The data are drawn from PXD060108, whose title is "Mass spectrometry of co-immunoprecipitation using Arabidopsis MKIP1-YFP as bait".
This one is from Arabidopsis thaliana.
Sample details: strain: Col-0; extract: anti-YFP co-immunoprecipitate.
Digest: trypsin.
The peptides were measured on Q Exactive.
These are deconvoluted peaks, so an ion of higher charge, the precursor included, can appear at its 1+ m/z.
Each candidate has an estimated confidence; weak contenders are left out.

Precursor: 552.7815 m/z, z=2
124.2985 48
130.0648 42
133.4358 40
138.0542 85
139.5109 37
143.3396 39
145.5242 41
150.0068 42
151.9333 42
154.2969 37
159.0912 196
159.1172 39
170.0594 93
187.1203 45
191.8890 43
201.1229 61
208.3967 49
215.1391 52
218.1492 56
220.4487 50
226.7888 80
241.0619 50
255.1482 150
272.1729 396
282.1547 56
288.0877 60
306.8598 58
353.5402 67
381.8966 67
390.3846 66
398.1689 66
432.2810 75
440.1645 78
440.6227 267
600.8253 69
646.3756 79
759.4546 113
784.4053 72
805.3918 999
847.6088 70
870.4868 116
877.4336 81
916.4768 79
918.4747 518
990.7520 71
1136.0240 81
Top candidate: WLDEELTAK - 95%
PTMs: none; Formula: C50H77N11O17; Monoisotopic mass: 1103.5499 Da; Precursor error: -1.3 ppm; Matched intensity: 48%; Bonds covered: 4 of 8; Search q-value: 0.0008
Peak assignments: 805.3918 (y7); 918.4747 (y8); 272.1729 (a2); 159.0912 (imm(W)); 432.2810 (y4); 201.1229 (y2-NH3); 282.1547 (b2-H2O); 218.1492 (y2); 215.1391 (internal-LT)